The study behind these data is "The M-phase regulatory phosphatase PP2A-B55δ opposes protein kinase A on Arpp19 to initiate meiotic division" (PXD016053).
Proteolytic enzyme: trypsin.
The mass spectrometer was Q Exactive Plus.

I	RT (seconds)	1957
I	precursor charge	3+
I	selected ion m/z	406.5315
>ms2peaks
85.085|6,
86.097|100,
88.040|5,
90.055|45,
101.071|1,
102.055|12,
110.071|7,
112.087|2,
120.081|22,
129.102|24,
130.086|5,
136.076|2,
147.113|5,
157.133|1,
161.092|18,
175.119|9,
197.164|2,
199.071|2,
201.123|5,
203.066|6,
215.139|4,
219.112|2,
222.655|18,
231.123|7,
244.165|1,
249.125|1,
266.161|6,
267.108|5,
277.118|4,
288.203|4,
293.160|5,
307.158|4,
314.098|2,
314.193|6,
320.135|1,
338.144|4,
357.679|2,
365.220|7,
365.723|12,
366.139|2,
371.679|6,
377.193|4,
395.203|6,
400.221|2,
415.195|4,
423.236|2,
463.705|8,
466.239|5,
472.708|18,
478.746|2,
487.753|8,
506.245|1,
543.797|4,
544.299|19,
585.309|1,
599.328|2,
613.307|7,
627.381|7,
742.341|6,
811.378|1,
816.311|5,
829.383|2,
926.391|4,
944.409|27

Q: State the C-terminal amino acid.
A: A = alanine.

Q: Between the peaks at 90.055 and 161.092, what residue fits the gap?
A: The gap equals 71.037 and corresponds to alanine (A), which has a residue mass of 71.037.

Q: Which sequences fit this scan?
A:
1) KHEAFESDLAA | 0.99

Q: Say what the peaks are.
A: 90.055 is y1 | 161.092 is y2 | 266.161 is b2 | 395.203 is b3 | 466.239 is b4 | 613.307 is b5 | 307.158 is b5^2+ | 371.679 is b6^2+ | 829.383 is b7 | 415.195 is b7^2+ | 944.409 is b8 | 472.708 is b8^2+ | 377.193 is b3-H2O | 811.378 is b7-H2O | 926.391 is b8-H2O | 463.705 is b8-H2O^2+ | 585.309 is a5 | 203.066 is internal SD | 219.112 is internal AF | 249.125 is internal FE-CO | 267.108 is internal HE | 277.118 is internal FE | 320.135 is internal HEA-H2O | 338.144 is internal HEA | 86.097 is immonium L/I | 88.040 is immonium D | 102.055 is immonium E | 110.071 is immonium H | 120.081 is immonium F